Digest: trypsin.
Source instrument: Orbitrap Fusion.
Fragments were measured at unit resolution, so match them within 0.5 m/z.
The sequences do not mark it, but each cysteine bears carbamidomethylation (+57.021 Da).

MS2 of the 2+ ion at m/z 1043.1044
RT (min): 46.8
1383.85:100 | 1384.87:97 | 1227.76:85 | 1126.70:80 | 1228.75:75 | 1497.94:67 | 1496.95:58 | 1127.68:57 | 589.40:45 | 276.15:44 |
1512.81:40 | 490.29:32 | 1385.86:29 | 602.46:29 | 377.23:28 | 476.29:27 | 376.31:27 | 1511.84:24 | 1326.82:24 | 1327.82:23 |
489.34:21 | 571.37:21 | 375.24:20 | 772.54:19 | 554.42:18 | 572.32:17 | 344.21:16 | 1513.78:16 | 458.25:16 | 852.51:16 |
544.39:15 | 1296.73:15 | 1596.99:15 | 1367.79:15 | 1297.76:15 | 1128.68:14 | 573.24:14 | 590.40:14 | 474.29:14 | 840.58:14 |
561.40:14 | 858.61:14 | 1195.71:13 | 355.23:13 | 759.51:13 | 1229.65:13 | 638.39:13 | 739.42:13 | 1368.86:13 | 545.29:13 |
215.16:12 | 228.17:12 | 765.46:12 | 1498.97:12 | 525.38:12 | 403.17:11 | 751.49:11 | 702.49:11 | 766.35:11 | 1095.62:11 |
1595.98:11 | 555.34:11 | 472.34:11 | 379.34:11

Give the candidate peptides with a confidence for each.
LTFQVIGVTPAADAVLITQK
Conf.: very strong

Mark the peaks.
{"y3+": 376.31, "y4+": 489.34, "y5+": 602.46, "y7+": 772.54, "y11+": 1126.70, "y12+": 1227.76, "y13+": 1326.82, "y14+": 1383.85, "y15+": 1496.95, "y16+": 1595.98, "b2+": 215.16, "b4+": 490.29, "b5+": 589.40, "b6+": 702.49, "b7+": 759.51, "b8+": 858.61, "b16+": 1596.99, "b3-H2O+": 344.21, "b5-H2O+": 571.37, "b8-H2O+": 840.58, "b13-NH3+": 1296.73, "b14-NH3+": 1367.79, "a5+": 561.40, "b4-H2O+ or y4-NH3+": 472.34, "b5+ 13C": 590.40, "y12+ 13C": 1228.75, "b13-NH3+ 13C": 1297.76, "y13+ 13C": 1327.82, "b14-NH3+ 13C": 1368.86, "y15+ 13C": 1497.94}